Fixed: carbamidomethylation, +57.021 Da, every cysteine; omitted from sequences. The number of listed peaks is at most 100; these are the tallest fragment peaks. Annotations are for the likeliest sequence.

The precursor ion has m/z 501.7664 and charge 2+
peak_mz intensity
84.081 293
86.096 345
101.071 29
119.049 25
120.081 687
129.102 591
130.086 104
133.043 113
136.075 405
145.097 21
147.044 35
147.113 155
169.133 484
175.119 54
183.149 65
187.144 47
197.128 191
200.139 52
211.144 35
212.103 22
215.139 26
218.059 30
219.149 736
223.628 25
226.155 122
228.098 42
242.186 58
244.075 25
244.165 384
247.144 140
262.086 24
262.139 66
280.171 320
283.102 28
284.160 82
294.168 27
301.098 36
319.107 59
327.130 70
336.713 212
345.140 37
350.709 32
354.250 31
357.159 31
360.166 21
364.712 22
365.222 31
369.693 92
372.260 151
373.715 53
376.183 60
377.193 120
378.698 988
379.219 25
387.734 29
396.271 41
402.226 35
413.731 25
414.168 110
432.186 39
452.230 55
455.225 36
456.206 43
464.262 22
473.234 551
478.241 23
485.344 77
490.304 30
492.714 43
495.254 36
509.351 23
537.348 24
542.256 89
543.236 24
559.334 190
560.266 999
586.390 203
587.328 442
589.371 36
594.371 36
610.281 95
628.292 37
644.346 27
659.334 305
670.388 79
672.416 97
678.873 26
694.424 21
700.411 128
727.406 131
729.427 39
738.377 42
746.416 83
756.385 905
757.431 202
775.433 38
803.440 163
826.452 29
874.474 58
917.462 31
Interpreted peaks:
147.113: y1
262.139: y2
376.183: y3
473.234: y4
560.266: y5
659.334: y6
756.385: y7
378.698: y7++
452.230: y8++
247.144: b2
129.102: y1-H2O
130.086: y1-NH3
455.225: y4-H2O
456.206: y4-NH3
542.256: y5-H2O
543.236: y5-NH3
738.377: y7-H2O
369.693: y7-H2O++
219.149: a2
169.133: int PV-CO
197.128: int PV
212.103: int PN
284.160: int PVS
327.130: int PND
495.254: int PVSPN
610.281: int PVSPND
84.081: K-NH3 immonium
120.081: F immonium
Putative IDs:
* VFPVSPNDK, 99%
Modified residues: none | Chemical formula: C46H71N11O14 | Monoisotopic mass: 1001.5182 Da | Error: +0.1 ppm | Bond coverage: 8 of 8 | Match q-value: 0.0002 | Species: Pisum sativum | Order taken from the database: none
Probably co-isolated: YGRPLLGCTIKPK/3 at m/z 501.62, with y2 244.165, y3 372.260, b3 377.193, y4 485.344, y5 586.390, b5 587.328, b6 700.411, y6 746.416, b7 757.431, y7 803.440, b8 917.462

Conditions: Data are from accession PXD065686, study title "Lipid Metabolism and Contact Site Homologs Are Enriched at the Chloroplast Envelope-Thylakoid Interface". Biological source: Lathyrus oleraceus. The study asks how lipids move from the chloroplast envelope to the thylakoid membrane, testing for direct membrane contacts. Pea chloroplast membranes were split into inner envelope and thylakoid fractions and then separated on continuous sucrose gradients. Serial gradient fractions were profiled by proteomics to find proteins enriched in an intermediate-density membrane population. Experimental condition: material: chloroplast membrane fraction; extract: sucrose gradient membrane fraction, in-gel tryptic digest. The proteins underwent trypsin digestion. The instrument was Orbitrap Eclipse.